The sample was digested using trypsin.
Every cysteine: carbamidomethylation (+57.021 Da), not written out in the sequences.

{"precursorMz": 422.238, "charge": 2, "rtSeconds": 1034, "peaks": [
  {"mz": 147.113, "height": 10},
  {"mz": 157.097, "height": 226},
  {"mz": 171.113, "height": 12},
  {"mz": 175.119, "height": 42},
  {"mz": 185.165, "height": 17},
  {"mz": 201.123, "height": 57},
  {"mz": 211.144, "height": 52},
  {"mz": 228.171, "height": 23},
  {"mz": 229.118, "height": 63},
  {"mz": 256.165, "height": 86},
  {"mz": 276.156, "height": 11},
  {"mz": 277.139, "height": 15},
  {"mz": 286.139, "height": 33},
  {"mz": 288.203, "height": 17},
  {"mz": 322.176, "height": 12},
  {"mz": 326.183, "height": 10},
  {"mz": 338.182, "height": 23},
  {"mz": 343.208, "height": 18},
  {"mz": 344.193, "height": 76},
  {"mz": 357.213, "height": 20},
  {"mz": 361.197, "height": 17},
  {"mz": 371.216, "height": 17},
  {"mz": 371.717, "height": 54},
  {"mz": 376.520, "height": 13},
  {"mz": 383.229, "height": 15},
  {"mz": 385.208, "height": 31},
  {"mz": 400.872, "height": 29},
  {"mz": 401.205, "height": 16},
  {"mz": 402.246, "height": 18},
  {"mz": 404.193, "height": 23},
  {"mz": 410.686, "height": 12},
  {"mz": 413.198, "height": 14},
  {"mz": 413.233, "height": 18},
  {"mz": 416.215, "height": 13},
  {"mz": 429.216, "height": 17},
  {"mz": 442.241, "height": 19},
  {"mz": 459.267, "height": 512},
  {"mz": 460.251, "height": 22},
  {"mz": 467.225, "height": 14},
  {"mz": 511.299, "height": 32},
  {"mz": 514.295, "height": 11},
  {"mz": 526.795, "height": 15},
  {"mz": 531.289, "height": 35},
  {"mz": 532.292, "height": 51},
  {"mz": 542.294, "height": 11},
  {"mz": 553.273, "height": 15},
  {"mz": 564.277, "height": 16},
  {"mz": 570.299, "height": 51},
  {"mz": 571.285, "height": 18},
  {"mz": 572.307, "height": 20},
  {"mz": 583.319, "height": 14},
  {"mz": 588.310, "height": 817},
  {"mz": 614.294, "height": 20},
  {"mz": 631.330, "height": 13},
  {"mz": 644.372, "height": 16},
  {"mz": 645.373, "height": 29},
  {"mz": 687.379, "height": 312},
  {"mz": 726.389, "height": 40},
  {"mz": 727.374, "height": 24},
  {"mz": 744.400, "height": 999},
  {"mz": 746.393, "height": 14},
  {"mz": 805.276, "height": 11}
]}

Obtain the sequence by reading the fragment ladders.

The precursor m/z of 422.238 at charge 2+ translates to a neutral mass of 842.461 Da.

y ladder, read from the C-terminal end, beginning with water plus a proton (19.018):
y1 175.119: +156.101 = R
y2 288.203: +113.084 = L/I
y3 402.246: +114.043 = N
y4 459.267: +57.021 = G
y5 588.310: +129.043 = E
y6 687.379: +99.069 = V
y7 744.400: +57.021 = G
Step from the last y ion to MH+: 99.07 = V

Take a proton (1.007) as the start and read the b series from the N-terminus:
b 157.097: +156.090 = a gap that fits R, or G + V (order open)
b 256.165: +99.068 = V
b 385.208: +129.043 = E

matched_peptide = VGVEGNLR; calculated_mass = 842.461 Da. The ladders do not distinguish L from I.

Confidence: near certain
Assignments: b2 (157.097); y1 (175.119); internal-VE-CO (201.123); a3 (228.171); internal-VE (229.118); b3 (256.165); internal-GVE (286.139); y2 (288.203); y6++ (344.193); a4 (357.213); b4 (385.208); y3 (402.246); parent-H2O++ (413.233); y4-NH3 (442.241); y4 (459.267); y5-H2O (570.299); y5-NH3 (571.285); y5 (588.310); y6 (687.379); y7-H2O (726.389); y7-NH3 (727.374); y7 (744.400)
Probable co-eluting peptide: TPLAVGER (2+, m/z 421.74): b4 (383.229); y4 (460.251); y5 (531.289); y6 (644.372)